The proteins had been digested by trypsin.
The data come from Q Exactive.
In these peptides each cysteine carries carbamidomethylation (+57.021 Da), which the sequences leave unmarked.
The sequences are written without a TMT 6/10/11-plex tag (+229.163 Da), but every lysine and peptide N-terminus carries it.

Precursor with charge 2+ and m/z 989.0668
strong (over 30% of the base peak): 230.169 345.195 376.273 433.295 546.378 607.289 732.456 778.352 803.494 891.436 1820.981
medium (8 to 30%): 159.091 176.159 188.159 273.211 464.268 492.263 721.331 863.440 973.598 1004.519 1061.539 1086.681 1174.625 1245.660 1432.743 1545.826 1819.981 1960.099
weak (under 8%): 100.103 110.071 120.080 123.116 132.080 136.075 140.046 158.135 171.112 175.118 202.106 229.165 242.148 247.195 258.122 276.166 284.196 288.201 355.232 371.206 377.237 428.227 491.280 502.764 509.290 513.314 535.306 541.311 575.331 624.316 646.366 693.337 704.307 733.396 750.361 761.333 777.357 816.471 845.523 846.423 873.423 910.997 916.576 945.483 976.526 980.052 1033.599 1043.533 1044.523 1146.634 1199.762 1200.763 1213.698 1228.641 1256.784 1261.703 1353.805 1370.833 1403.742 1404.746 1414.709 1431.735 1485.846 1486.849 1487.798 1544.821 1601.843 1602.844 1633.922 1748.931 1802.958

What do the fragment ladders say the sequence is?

Precursor m/z 989.0668 at 2+ works out to 1976.119 Da neutral mass.

With water plus a proton (19.018) as the starting point, the y ladder from the C-terminus reads:
y1 376.273: +357.255 = K(+229.16)
y2 433.295: +57.022 = G
y3 546.378: +113.083 = L/I
y4 732.456: +186.078 = W
y5 803.494: +71.038 = A
y6 916.576: +113.082 = L/I
y7 973.598: +57.022 = G
y8 1086.681: +113.083 = L/I
y9 1199.762: +113.081 = L/I
y10 1256.784: +57.022 = G
y11 1370.833: +114.049 = N
y12 1485.846: +115.013 = D
Mass difference, last y ion to MH+: 491.28 = a gap that may be V + Y, after taking off the terminal +229.16 (this step gives no order)

With a proton (1.007) as the starting point, the b ladder from the N-terminus reads:
b1 345.195: +344.188 = D with the terminal +229.16
b2 492.263: +147.068 = F
b3 607.289: +115.026 = D
b4 721.331: +114.042 = N
b5 778.352: +57.021 = G
b6 891.436: +113.084 = L/I
b7 1004.519: +113.083 = L/I
b8 1061.539: +57.020 = G
b9 1174.625: +113.086 = L/I
b10 1245.660: +71.035 = A
b11 1431.735: +186.075 = W
b12 1544.821: +113.086 = L/I
b13 1601.843: +57.022 = G
Last b ion to MH+ minus water: 357.27 = K(+229.16)

The match is the peptide DFDNGILGLAWIGK. Its calculated mass is 1976.114 Da. Caveat: nothing in these steps tells L from I.

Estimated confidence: confident, 99%
What each peak is:
120.080  imm F
159.091  imm W
171.112  internal GI
230.169  whole tag
242.148  internal GLA
258.122  internal AW
284.196  internal GIL
345.195  b(1)
355.232  internal LGLA
371.206  internal LAW
376.273  y(1)
428.227  internal GLAW
433.295  y(2)
464.268  a(2)
492.263  b(2)
546.378  y(3)
607.289  b(3)
693.337  a(4)
704.307  b(4)-NH3
721.331  b(4)
732.456  y(4)
750.361  a(5)
761.333  b(5)-NH3
778.352  b(5)
803.494  y(5)
863.440  a(6)
873.423  b(6)-H2O
891.436  b(6)
916.576  y(6)
973.598  y(7)
976.526  a(7)
980.052  parent-H2O++
1004.519  b(7)
1043.533  b(8)-H2O
1044.523  b(8)-NH3
1061.539  b(8)
1086.681  y(8)
1146.634  a(9)
1174.625  b(9)
1199.762  y(9)
1228.641  b(10)-NH3
1245.660  b(10)
1256.784  y(10)
1353.805  y(11)-NH3
1370.833  y(11)
1403.742  a(11)
1414.709  b(11)-NH3
1431.735  b(11)
1485.846  y(12)
1544.821  b(12)
1601.843  b(13)